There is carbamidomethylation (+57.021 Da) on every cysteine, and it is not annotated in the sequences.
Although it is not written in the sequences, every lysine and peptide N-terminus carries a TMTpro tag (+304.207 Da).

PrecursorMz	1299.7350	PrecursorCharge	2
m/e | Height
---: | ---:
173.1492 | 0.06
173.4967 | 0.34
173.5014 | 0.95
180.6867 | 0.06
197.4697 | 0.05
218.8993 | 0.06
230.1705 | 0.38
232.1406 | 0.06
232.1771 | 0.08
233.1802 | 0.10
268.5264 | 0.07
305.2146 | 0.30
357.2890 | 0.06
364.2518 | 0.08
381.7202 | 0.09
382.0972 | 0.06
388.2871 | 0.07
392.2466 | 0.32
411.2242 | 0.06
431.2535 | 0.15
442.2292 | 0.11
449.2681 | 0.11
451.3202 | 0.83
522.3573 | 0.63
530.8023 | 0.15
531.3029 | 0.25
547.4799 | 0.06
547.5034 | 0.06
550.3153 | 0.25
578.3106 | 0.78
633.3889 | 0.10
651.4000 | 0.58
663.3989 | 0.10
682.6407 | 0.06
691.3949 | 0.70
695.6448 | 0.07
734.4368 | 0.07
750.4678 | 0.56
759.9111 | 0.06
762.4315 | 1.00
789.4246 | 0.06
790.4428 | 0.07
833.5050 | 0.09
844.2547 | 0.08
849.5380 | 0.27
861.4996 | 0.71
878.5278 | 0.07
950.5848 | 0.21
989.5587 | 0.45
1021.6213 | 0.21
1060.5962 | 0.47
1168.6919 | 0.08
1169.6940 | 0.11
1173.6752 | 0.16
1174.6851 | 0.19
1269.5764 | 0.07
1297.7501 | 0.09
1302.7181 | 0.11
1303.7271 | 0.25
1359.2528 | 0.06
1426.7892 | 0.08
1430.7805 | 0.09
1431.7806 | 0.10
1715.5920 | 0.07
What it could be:
#1 SGELAVQALEQFATVVEAK (prob. 99%)
Molecular formula: C104[13C]14H194N24[15N]4O36 | Bond coverage: 18 of 18 | From protein: Very long-chain specific acyl-CoA dehydrogenase, mitochondrial (Acadvl, P45953) | Organism: Rattus norvegicus | Precursor neutral mass: 2597.455 Da | Order not shown by the fragments: none
Ions assigned:
762.4315 b5
451.3202 y1
578.3106 b3
861.4996 b6
691.3949 b4
522.3573 y2
651.4000 y3
750.4678 y4
1060.5962 b8
989.5587 b7
392.2466 b1
305.2146 intact tag
849.5380 y5
550.3153 a3
950.5848 y6
1021.6213 y7
1174.6851 b9+i
1173.6752 b9
431.2535 b2-18
1302.7181 b10
1169.6940 y8+i
442.2292 QALE internal
449.2681 b2
1431.7806 b11+i
633.3889 y3-18
663.3989 a4
1430.7805 b11
833.5050 a6
1168.6919 y8
364.2518 a1
734.4368 a5

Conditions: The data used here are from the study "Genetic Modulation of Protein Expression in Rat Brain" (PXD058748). The sample was taken from Rattus norvegicus. The digesting enzyme was trypsin. The mass spectrometer used was Orbitrap Fusion, with HCD as the fragmentation method.